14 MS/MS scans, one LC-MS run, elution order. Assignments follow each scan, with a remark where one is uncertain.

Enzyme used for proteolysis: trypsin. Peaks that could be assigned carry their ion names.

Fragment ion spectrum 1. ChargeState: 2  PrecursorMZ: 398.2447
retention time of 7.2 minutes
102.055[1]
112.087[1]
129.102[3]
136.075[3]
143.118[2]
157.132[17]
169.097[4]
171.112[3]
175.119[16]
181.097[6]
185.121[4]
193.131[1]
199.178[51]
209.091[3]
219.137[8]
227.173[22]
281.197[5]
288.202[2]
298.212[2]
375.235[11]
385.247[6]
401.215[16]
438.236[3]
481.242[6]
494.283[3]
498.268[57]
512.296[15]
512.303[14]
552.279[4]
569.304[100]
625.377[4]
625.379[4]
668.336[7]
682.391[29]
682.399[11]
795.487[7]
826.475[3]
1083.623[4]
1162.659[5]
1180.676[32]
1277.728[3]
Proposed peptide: no reliable match

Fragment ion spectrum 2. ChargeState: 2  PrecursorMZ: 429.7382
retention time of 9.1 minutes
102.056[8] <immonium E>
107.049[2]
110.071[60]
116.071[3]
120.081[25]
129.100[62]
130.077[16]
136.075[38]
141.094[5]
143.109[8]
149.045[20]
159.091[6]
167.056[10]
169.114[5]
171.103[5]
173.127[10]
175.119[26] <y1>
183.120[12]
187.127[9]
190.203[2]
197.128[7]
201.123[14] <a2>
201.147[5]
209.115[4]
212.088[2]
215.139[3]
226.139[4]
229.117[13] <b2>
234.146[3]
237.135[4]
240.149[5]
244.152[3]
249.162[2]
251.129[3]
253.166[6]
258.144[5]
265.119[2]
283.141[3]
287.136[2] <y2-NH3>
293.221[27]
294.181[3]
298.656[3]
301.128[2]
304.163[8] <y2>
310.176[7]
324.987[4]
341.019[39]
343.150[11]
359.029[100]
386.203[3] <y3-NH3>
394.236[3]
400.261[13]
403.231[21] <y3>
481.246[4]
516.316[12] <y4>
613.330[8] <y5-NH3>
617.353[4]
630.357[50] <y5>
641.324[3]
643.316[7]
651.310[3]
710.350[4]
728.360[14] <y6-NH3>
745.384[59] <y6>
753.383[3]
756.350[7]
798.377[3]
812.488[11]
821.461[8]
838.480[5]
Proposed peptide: LDNLVER [0.98]
Mods: none | Theoretical neutral mass: 857.4607 Da

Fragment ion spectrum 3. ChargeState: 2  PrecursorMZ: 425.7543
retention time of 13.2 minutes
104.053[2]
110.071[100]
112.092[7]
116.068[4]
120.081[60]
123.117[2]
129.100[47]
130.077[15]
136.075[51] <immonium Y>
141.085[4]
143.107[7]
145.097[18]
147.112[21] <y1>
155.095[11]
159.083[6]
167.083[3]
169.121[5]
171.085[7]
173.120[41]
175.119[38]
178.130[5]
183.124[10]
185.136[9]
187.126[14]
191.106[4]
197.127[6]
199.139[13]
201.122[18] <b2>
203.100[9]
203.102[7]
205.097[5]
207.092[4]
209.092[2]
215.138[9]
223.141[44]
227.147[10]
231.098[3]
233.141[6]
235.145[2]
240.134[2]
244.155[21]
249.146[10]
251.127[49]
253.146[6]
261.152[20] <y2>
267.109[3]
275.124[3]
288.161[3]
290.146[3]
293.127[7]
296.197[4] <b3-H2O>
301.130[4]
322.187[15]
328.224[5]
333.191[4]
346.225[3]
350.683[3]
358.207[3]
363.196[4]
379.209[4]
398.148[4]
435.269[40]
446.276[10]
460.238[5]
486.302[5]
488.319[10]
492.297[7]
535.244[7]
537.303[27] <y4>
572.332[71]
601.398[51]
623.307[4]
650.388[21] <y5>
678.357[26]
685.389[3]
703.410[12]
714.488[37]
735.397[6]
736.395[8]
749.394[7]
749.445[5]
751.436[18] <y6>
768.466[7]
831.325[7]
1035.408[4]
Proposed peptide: VTILYNK [0.80]

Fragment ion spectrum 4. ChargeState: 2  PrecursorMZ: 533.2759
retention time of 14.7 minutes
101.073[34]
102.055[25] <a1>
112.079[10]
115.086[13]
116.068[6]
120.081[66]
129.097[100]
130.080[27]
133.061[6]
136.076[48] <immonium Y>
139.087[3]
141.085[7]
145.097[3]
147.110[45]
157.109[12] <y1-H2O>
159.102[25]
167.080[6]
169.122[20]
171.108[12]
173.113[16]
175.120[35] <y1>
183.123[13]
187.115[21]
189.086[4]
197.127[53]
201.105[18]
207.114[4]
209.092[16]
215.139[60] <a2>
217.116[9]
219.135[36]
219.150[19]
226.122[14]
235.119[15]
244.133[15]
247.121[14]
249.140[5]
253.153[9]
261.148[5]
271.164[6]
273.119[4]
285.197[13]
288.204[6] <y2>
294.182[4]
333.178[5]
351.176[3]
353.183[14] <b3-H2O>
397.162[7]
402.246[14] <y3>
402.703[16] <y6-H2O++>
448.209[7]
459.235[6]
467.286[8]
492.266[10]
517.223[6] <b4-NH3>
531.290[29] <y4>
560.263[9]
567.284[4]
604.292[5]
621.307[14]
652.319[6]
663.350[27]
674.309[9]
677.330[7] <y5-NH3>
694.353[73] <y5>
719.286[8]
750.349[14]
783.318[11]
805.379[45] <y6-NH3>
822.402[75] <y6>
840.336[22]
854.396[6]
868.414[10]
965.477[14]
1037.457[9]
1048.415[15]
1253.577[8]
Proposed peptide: ELQYENLR picked at isotope +1 [0.90]
Mods: none | Theoretical neutral mass: 1063.5298 Da

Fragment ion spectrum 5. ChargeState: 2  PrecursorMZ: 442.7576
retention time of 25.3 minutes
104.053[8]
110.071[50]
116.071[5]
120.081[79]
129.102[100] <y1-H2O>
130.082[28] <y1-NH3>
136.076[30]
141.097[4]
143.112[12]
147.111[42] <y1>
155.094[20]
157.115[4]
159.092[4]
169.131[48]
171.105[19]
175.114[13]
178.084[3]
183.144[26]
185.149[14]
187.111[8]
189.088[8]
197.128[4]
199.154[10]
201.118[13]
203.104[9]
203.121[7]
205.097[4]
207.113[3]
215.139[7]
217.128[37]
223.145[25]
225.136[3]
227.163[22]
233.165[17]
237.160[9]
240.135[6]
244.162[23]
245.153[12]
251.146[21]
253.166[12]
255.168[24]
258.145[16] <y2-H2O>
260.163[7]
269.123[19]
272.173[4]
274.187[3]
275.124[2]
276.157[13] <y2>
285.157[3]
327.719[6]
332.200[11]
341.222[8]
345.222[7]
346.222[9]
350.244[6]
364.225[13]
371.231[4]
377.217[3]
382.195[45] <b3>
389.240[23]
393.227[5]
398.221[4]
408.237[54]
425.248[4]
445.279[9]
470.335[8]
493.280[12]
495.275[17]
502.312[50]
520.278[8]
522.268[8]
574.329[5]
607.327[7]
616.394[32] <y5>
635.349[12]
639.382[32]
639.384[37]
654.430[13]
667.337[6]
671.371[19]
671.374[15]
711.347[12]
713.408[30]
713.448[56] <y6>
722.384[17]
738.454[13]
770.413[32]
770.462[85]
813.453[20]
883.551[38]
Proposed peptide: (+42.01)-EPLKVEK [0.55]

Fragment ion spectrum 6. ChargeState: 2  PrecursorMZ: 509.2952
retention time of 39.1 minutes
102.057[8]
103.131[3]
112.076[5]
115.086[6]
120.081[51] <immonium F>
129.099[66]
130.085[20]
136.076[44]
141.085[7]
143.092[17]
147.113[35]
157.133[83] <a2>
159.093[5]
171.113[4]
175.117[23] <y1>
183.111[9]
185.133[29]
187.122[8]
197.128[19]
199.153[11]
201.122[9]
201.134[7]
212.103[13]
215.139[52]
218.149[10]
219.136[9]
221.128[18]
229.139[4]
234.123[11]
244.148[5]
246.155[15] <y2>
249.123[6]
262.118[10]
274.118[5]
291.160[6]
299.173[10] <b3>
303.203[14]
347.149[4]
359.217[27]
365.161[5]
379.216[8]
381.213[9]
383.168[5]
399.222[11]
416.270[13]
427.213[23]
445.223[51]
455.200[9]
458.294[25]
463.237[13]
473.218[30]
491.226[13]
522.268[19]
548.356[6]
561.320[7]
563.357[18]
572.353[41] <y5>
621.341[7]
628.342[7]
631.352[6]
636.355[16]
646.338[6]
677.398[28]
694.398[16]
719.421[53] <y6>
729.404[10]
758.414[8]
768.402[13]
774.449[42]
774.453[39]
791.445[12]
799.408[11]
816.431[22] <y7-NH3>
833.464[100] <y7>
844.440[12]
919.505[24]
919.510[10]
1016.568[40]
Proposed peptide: ALNFNVIAR [0.80]

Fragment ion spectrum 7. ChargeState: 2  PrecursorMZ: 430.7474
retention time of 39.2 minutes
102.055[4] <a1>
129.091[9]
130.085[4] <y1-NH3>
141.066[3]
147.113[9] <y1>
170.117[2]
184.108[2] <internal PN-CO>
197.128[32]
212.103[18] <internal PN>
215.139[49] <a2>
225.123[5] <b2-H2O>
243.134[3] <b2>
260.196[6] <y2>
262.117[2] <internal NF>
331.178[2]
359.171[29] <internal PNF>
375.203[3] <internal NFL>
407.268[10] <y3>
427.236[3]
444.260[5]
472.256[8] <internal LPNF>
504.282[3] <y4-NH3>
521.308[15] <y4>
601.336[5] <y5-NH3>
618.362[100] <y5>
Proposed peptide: ELPNFLK [0.90]
Mods: none | Theoretical neutral mass: 859.4804 Da

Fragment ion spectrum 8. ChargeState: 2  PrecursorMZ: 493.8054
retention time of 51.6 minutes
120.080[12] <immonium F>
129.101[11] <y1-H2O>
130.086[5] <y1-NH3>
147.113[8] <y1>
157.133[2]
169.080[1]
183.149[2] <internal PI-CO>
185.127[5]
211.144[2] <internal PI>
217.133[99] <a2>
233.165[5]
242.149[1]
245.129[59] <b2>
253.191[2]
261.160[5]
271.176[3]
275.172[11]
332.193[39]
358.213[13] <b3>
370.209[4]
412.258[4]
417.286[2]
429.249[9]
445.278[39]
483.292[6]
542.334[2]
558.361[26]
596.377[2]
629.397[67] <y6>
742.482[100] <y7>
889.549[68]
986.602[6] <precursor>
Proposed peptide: FPIVLVGNK [0.60]

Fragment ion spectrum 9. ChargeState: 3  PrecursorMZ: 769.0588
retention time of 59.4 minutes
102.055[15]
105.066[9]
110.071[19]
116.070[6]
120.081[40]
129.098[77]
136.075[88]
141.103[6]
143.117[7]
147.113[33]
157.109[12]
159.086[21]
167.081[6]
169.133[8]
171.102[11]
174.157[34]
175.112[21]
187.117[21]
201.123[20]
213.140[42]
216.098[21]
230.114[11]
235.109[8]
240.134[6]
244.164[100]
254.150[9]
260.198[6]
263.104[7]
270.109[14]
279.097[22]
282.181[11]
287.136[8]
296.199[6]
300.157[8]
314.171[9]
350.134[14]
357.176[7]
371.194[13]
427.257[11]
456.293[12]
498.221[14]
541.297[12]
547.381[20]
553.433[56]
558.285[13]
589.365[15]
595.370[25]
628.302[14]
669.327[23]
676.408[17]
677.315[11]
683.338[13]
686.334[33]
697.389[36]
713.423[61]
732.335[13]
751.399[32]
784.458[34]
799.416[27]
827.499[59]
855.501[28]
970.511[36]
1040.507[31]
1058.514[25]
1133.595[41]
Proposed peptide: no peptide assigned

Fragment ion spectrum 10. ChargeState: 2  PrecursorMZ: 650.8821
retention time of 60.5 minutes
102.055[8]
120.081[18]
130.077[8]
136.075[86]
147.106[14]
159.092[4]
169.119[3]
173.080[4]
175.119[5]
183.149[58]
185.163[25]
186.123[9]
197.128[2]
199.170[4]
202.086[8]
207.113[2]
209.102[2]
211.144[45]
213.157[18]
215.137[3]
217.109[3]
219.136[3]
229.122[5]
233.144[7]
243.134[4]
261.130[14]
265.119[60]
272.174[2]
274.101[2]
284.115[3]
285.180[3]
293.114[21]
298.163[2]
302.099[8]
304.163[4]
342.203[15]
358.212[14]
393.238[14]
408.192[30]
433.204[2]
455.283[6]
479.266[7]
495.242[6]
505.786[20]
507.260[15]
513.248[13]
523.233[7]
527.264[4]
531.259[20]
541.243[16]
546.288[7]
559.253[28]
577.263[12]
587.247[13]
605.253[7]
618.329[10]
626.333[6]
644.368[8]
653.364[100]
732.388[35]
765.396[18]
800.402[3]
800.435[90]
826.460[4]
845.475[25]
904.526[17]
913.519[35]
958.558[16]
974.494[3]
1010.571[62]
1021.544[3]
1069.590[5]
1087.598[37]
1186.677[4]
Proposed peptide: none found
Several fragments fit a peptide of similar m/z: IVELISVLEER (2+, m/z 650.38): 175.119 y1, 304.163 y2, 342.203 b3, 433.204 y3, 546.288 y4, 732.388 y6, 845.475 y7, 958.558 y8, 1087.598 y9

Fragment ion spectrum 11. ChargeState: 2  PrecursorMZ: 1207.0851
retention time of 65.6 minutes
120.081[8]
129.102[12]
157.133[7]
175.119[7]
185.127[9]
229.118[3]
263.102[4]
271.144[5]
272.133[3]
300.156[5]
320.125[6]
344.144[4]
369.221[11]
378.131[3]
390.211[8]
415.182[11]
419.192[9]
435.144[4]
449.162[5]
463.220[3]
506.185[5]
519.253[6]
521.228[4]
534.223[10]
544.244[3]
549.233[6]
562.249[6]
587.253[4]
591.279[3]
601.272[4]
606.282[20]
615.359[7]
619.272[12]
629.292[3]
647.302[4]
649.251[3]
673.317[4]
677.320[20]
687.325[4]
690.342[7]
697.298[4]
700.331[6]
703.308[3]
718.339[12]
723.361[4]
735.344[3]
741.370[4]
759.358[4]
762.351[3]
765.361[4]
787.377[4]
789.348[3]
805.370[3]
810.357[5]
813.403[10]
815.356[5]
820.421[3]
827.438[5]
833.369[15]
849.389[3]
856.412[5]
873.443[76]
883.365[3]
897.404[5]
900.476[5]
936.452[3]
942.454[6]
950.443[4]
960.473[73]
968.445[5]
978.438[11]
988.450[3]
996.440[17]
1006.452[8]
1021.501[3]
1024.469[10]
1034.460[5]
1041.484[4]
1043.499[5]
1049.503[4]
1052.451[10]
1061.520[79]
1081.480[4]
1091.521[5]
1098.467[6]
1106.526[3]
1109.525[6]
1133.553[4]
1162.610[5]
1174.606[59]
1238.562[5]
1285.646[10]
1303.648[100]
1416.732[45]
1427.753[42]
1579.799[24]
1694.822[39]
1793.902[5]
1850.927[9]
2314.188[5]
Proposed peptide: none found

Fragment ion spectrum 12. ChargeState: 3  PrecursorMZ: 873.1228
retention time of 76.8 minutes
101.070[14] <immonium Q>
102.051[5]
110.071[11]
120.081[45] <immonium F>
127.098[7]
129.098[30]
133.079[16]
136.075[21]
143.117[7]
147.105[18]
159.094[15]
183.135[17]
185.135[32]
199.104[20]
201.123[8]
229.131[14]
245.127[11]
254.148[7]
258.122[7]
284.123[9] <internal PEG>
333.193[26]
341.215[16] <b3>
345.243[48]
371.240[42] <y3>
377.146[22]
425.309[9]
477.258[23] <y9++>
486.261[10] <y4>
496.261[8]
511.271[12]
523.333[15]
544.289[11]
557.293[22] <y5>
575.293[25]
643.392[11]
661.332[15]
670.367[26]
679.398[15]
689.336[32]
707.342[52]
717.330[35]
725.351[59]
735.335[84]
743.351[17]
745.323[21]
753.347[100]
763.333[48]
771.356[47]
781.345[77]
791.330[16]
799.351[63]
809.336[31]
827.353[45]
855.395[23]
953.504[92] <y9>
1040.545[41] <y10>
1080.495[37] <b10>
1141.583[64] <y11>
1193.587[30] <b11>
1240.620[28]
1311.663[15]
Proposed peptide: LVQFFSEGGDILAVTSPEGLADPVR [0.90]
Mods: none | Theoretical neutral mass: 2616.3435 Da

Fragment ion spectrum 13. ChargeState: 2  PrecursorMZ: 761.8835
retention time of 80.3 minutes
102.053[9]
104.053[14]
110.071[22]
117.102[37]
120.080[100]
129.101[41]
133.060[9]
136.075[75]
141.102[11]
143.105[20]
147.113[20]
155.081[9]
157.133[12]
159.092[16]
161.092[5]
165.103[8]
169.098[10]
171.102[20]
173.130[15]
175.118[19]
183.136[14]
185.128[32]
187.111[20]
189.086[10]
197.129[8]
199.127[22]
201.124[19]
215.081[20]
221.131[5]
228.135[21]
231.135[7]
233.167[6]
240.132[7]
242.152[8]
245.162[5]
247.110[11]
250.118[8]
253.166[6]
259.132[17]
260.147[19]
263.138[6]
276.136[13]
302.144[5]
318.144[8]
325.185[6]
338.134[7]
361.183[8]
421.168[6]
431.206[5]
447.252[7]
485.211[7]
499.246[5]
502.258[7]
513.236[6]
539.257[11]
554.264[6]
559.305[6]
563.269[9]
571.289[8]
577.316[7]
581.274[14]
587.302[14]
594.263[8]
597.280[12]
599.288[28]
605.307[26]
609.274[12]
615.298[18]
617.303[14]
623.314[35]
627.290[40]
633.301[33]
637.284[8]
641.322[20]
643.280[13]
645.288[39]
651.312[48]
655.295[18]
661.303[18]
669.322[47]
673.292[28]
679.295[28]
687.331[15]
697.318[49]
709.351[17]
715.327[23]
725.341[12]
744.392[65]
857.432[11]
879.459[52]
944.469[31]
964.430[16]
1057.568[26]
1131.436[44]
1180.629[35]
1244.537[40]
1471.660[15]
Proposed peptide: unidentified

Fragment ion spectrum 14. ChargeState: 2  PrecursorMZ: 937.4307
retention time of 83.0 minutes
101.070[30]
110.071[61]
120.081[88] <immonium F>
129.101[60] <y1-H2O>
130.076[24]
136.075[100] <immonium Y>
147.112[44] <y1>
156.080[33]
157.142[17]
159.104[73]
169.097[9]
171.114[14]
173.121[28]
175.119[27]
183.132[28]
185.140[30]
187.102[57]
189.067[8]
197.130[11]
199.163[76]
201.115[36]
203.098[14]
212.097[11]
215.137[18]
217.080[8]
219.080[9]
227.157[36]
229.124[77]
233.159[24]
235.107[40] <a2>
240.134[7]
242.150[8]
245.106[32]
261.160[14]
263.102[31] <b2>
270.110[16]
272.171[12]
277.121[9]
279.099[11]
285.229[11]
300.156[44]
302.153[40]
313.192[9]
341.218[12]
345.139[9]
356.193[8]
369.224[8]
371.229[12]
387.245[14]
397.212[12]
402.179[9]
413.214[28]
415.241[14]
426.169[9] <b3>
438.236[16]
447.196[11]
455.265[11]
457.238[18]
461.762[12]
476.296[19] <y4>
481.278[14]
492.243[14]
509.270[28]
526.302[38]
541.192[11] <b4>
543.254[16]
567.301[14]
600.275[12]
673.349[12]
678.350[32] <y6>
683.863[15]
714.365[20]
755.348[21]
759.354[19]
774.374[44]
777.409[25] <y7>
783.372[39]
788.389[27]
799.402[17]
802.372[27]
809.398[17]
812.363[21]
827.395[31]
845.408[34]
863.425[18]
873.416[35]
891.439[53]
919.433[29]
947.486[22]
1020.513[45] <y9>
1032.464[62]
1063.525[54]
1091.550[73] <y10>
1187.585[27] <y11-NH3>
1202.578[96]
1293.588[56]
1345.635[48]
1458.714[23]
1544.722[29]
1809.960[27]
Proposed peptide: DFYDELAENVSDMVVK [0.95]
Mods: none | Theoretical neutral mass: 1872.8451 Da